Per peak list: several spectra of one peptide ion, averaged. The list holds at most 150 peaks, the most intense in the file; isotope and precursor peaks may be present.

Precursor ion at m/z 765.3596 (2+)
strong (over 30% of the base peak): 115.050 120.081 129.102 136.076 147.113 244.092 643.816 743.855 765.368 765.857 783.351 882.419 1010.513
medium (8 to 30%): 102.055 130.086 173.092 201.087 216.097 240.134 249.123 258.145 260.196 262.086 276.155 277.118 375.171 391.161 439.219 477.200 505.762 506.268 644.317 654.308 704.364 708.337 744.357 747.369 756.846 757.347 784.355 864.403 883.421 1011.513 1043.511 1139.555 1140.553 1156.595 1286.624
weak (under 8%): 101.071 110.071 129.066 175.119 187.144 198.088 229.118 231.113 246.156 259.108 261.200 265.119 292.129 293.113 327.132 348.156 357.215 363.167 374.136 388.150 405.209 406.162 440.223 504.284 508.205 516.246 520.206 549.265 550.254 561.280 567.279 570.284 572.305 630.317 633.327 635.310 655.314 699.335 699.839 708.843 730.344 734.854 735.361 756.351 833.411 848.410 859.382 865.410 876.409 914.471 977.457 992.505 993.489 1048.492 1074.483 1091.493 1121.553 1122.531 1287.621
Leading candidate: [Carbamyl]-AEFEKVESQYEK
ID confidence: 0.99
Chemical formula: C67H100N16O25
Calculated monoisotopic mass: 1528.7046 Da
Share of listed intensity explained: 79%
Bonds covered: 11 of 11
From protein: Uncharacterized protein YahO (yahO, P75694)
Location: 28-39
Organism: Escherichia coli
Residues the ladder does not order: none
Fragment assignments:
765.368,prec^2
129.102,y1-18
882.419,y7
244.092,b2
783.351,y6
765.857,prec^2 13C
147.113,y1
136.076,immonium Y
115.050,b1
1010.513,y8
120.081,immonium F
643.816,y10^2
258.145,y2-18
756.846,prec-17^2
654.308,y5
1139.555,y9
439.219,y3
130.086,y1-17
391.161,b3
277.118,internal-EF
276.155,y2
757.347,prec-17^2 13C
883.421,y7 13C
505.762,y8^2
506.268,y8^2 13C
102.055,immonium E
708.337,y11^2
1286.624,y10
644.317,y10^2 13C
1011.513,y8 13C
864.403,y7-18
784.355,y6 13C
1140.553,y9 13C
747.369,b6
249.123,internal-EF-28
216.097,a2
363.167,a3
699.335,y11-18^2
567.279,y4
520.206,b4
405.209,internal-FEK
708.843,y11^2 13C
1287.621,y10 13C
876.409,b7
406.162,internal-EFE
570.284,y9^2
756.351,prec-18^2
1121.553,y9-18
101.071,immonium Q
730.344,b6-17
259.108,internal-EF-18
561.280,y9-18^2
508.205,internal-ESQY
993.489,y8-17
1122.531,y9-17
293.113,internal-YE
655.314,y5 13C
865.410,y7-18 13C
1091.493,b9
699.839,y11-18^2 13C
550.254,y4-17
504.284,internal-FEKV
388.150,internal-EFE-18
440.223,y3 13C
992.505,y8-18
357.215,internal-EKV
848.410,a7
549.265,y4-18
229.118,internal-VE
859.382,b7-17
265.119,internal-YE-28
292.129,internal-QY

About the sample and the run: The sample was prepared from Escherichia coli. Method used for fragmentation: HCD.